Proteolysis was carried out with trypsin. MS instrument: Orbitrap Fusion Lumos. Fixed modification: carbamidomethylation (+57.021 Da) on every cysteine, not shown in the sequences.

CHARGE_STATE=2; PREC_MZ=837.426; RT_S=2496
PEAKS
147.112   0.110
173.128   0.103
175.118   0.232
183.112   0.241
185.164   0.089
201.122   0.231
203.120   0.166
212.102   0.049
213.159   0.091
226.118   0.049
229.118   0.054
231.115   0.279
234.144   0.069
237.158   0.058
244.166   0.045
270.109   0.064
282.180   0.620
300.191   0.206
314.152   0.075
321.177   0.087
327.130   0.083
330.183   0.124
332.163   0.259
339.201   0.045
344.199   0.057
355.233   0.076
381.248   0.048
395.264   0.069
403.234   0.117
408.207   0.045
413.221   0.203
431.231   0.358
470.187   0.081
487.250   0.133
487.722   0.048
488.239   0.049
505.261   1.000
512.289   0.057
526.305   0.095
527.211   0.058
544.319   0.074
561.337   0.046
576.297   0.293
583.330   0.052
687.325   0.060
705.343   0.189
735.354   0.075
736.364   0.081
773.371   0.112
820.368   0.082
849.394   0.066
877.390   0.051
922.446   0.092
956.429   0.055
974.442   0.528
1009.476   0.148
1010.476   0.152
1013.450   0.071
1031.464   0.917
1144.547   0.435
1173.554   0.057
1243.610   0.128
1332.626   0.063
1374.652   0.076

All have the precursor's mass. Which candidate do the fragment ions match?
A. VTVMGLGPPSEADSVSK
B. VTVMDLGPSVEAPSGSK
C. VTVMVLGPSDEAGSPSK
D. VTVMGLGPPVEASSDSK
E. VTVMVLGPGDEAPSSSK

Option E: VTVMVLGPGDEAPSSSK.

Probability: 99%
Peak identities:
505.261,y5
1031.464,y11
282.180,b3-H2O
974.442,y10
1144.547,y12
431.231,b4
576.297,y6
231.115,internal-VM
332.163,internal-TVM
183.112,b2-H2O
201.122,b2
300.191,b3
413.221,b4-H2O
705.343,y7
203.120,internal-VM-CO
487.250,y5-H2O
1243.610,y13
330.183,internal-VMV
403.234,a4
147.112,y1
173.128,a2
213.159,internal-VL
185.164,internal-VL-CO
321.177,y3
327.130,internal-GPGD
820.368,y8
470.187,internal-PGDEA
1374.652,y14
314.152,internal-TVM-H2O
1013.450,y11-H2O
234.144,y2
270.109,internal-PGD
687.325,y7-H2O
344.199,internal-MVL
512.289,b5-H2O
956.429,y10-H2O
877.390,y9
488.239,y5-NH3
212.102,internal-GPG
487.722,y10²⁺
408.207,y4